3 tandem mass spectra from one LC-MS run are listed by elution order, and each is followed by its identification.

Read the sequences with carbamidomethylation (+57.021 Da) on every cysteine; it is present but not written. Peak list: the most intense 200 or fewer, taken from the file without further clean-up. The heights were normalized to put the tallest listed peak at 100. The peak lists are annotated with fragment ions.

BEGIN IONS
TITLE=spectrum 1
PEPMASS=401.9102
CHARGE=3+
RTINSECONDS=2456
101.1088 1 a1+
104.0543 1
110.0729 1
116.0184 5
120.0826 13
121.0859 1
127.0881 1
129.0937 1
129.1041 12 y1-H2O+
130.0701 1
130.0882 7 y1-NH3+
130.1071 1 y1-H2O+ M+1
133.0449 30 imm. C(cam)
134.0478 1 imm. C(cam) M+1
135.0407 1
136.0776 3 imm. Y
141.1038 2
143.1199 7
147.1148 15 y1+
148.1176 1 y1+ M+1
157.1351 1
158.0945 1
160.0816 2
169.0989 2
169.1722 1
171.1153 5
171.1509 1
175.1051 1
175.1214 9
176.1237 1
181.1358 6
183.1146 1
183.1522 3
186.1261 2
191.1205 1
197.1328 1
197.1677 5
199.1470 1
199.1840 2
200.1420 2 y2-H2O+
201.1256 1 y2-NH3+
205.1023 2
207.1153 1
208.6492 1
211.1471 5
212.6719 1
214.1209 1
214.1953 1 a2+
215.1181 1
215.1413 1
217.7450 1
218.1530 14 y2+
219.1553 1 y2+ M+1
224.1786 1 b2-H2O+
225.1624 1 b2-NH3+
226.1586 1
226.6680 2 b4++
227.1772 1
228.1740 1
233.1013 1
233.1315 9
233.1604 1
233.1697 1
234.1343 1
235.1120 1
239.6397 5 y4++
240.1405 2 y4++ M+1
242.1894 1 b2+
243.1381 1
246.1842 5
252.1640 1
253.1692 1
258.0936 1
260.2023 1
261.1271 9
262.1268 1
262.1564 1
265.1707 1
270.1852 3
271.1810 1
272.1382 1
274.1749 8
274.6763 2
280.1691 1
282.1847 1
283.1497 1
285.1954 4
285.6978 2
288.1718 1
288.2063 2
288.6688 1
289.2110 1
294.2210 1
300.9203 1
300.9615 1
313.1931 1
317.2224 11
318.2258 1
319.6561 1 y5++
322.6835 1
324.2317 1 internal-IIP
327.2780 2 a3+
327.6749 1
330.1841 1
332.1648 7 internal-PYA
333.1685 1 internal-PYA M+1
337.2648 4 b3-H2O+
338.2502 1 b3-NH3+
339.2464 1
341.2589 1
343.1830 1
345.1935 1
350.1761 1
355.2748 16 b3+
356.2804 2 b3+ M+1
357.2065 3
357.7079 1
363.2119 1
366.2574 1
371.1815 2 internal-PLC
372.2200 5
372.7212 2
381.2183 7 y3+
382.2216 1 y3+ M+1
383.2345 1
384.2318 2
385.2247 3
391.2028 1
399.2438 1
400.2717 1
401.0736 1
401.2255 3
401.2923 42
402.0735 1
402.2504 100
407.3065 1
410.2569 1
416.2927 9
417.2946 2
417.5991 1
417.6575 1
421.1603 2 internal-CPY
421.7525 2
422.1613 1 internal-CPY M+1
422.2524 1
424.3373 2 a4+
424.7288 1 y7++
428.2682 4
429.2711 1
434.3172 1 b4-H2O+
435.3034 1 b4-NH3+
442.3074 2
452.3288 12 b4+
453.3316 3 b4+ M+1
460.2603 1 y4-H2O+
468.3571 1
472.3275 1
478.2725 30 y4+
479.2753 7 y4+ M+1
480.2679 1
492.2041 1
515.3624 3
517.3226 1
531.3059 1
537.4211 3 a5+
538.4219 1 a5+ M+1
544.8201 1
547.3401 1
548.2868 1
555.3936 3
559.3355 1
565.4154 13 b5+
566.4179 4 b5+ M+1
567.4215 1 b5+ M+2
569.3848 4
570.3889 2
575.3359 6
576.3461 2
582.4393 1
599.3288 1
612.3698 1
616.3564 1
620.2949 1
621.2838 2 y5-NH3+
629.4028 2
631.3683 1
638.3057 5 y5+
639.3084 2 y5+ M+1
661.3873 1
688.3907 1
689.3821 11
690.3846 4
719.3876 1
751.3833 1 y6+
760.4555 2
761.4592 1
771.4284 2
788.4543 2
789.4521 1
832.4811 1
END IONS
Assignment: KIIPLCPYAK as its M+1 isotope (confident)
Modifications: only the fixed ones
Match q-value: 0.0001
From protein: N-acetyltransferase (CKN69_00025, A0A2R7ZX64)
Protein positions: 67-76
Neutral mass: 1202.709 Da (M+1 peak)

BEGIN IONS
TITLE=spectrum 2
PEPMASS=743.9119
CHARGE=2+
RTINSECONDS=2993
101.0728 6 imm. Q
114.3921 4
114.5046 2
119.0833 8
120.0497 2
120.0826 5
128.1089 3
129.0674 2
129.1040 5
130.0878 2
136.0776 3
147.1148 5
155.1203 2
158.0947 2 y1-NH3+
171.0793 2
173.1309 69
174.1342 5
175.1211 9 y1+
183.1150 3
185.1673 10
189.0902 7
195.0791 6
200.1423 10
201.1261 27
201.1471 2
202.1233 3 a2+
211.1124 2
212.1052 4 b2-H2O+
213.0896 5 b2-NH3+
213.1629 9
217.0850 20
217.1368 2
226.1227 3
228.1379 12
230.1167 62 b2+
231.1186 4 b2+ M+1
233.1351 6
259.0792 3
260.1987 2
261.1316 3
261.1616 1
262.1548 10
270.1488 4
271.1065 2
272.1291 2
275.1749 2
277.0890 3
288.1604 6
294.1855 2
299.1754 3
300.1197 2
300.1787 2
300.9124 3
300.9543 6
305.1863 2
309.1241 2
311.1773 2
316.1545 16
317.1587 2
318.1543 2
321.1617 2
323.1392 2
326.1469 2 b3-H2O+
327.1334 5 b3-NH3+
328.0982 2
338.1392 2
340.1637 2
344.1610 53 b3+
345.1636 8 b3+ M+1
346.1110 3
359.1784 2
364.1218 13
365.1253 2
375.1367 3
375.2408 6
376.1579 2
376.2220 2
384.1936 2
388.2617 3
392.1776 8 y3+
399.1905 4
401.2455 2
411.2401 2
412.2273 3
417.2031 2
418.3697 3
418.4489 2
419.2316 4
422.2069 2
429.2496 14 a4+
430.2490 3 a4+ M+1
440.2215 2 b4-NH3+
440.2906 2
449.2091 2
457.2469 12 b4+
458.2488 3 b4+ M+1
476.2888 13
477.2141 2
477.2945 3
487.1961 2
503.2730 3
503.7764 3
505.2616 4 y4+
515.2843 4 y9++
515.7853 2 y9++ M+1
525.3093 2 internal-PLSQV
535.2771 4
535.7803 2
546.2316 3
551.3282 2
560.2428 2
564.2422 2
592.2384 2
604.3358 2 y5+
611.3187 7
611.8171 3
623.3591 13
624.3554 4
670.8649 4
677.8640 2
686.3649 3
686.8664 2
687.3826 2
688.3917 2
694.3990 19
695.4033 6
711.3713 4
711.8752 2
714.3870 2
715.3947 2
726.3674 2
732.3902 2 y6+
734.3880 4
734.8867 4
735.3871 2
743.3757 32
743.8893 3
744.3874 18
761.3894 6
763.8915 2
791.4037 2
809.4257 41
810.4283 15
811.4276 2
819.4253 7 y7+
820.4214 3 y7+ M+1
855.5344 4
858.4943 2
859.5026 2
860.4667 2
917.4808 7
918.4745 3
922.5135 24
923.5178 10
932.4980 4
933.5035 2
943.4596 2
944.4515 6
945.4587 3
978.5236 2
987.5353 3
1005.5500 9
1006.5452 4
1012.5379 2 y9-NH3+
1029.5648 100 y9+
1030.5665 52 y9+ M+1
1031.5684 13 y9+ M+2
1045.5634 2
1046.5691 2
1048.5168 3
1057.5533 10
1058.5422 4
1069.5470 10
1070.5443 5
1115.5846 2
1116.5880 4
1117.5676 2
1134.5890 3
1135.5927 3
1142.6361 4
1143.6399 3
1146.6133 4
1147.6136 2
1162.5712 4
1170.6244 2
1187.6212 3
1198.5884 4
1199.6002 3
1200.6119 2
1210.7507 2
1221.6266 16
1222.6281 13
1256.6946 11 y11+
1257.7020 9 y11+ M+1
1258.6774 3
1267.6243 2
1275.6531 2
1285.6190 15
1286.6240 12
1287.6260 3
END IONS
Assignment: TQNIPLSQVIGCR as its M+1 isotope (confident)
Modifications: only the fixed ones
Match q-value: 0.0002
From protein: DNA polymerase III PolC-type (polC, A0AAW8RE42)
Protein positions: 1201-1213
Neutral mass: 1485.809 Da (M+1 peak)

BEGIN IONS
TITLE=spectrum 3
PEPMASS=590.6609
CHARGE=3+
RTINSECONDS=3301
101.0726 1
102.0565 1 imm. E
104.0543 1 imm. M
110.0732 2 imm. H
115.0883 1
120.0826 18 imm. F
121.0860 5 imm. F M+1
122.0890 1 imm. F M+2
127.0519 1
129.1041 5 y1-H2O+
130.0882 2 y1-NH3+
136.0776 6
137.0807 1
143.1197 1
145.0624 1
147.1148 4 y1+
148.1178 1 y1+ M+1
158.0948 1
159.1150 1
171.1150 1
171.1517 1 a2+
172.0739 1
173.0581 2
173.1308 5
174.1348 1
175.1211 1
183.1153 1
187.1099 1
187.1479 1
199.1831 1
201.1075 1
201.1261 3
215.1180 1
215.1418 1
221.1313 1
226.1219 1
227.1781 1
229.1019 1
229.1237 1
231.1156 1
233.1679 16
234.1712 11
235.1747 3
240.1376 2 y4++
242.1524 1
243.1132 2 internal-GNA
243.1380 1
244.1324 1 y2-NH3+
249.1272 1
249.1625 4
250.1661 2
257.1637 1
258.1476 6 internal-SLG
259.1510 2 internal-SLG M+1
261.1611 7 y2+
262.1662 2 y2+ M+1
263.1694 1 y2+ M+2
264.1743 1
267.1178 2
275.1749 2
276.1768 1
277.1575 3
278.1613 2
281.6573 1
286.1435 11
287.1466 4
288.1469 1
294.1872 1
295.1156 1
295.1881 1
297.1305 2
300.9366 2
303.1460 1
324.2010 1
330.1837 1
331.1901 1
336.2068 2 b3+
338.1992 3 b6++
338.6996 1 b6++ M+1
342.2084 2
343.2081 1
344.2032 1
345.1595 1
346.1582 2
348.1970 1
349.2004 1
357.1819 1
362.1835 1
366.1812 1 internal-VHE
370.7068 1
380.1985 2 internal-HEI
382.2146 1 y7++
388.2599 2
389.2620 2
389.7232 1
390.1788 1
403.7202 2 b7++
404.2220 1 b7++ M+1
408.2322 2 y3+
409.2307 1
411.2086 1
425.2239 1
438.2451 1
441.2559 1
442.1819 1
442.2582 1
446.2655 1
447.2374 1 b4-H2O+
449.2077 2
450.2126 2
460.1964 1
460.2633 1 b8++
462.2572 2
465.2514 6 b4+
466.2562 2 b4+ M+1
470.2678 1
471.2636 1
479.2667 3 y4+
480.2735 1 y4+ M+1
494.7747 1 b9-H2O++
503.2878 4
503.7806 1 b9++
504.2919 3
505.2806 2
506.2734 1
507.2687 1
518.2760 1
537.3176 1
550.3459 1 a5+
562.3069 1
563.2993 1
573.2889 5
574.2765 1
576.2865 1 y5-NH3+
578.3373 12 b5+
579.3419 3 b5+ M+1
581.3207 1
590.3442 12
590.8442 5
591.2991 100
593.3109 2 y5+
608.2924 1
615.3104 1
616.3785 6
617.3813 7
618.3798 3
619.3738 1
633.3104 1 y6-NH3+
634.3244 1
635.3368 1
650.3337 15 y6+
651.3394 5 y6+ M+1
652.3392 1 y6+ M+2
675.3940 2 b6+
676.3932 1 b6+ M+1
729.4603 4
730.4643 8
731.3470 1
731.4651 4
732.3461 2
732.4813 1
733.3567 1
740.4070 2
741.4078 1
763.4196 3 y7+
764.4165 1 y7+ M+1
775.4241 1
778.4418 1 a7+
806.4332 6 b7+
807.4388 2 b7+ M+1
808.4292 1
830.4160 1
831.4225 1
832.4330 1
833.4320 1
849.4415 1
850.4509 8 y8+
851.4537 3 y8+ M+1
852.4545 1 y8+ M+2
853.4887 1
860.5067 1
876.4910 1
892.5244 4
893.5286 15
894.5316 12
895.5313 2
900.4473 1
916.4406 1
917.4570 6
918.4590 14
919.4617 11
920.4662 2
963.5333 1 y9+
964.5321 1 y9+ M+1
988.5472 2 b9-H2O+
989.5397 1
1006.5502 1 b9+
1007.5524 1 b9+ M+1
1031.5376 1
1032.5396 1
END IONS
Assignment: VVHEIPMLSLGNAFNK as its M+1 isotope (confident)
Modifications: none
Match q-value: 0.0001
From protein: DNA ligase (ligA, A0A7Z8D0D8)
Protein positions: 79-94
Neutral mass: 1768.961 Da (M+1 peak)

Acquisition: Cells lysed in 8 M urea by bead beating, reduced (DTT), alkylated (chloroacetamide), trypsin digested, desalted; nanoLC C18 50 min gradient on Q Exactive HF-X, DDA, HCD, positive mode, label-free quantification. Recorded for this sample: material: bacterial cells; medium: meat simulation medium; time: exponential growth phase. Peptides were generated by digestion with trypsin. Precursors were fragmented using HCD; instrument: Q Exactive HF-X.